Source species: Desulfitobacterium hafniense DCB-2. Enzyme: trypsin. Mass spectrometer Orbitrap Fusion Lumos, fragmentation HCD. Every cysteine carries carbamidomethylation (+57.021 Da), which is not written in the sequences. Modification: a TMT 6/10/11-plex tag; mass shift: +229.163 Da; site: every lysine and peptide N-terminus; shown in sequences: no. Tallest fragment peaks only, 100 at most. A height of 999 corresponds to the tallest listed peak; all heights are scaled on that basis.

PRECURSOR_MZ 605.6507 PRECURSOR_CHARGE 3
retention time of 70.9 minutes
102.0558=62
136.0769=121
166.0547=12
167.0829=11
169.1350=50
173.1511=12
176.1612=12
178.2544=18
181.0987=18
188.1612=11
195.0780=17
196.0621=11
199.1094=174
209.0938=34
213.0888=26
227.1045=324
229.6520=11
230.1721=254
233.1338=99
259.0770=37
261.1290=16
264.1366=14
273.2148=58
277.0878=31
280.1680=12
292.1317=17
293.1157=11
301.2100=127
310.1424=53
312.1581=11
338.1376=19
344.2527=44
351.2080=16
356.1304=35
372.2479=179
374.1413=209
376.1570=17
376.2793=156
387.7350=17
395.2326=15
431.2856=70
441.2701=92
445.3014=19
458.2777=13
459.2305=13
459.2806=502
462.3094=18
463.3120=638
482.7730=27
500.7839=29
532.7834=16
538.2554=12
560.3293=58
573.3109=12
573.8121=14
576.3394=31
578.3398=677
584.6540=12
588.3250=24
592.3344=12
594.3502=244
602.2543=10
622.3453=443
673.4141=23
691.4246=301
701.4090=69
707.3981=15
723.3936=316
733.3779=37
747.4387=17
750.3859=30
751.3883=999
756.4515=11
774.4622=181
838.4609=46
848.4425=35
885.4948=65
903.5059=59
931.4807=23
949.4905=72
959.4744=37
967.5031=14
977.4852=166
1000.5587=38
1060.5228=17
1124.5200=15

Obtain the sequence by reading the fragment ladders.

The precursor ion at m/z 605.6507 carries charge 3+, so its neutral mass is 1813.930 Da.

y series | from C-terminus | start H2O + H+ (19.018):
y1 376.2793: +357.2615 = K(+229.16)
y2 463.3120: +87.0327 = S
y3 578.3398: +115.0278 = D
y4 691.4246: +113.0848 = L/I
y5 838.4609: +147.0363 = M(+15.99)
y6 967.5031: +129.0422 = E
MH+ minus the last y ion: 847.43 = an unassigned stretch

Start at 1.007 (a proton) and follow the b series from the N-terminus:
b1 301.2100: +300.2027 = A with the terminal +229.16
b2 372.2479: +71.0379 = A
b3 459.2806: +87.0327 = S
b4 622.3453: +163.0647 = Y
b5 751.3883: +129.0430 = E
b6 848.4425: +97.0542 = P
b7 977.4852: +129.0427 = E
b8 1124.5200: +147.0348 = M(+15.99)

The peptide in the match is AASYEPEM(ox)IDSK, at 1813.917 Da by calculation. Telling L from I takes more than these masses.

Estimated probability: 99%
Peak assignments:
102.0558: imm E
136.0769: imm Y
199.1094: internal EP-CO
209.0938: internal EP-H2O
227.1045: internal EP
230.1721: intact tag
233.1338: internal M(ox)I-CO
259.0770: internal EM(ox)-H2O
261.1290: internal M(ox)I
273.2148: a1
277.0878: internal EM(ox)
293.1157: internal YE
301.2100: b1
344.2527: a2
356.1304: internal PEM(ox)-H2O
372.2479: b2
374.1413: internal PEM(ox)
376.1570: internal M(ox)ID
376.2793: y1
431.2856: a3
441.2701: b3-H2O
445.3014: y2-H2O
459.2806: b3
463.3120: y2
500.7839: y7-CH4SO++
532.7834: y7++
560.3293: y3-H2O
578.3398: y3
594.3502: a4
602.2543: internal PEM(ox)ID
622.3453: b4
673.4141: y4-H2O
691.4246: y4
723.3936: a5
733.3779: b5-H2O
751.3883: b5
774.4622: y5-CH4SO
838.4609: y5
848.4425: b6
903.5059: y6-CH4SO
949.4905: y6-H2O
959.4744: b7-H2O
967.5031: y6
977.4852: b7
1000.5587: y7-CH4SO
1060.5228: b8-CH4SO
1124.5200: b8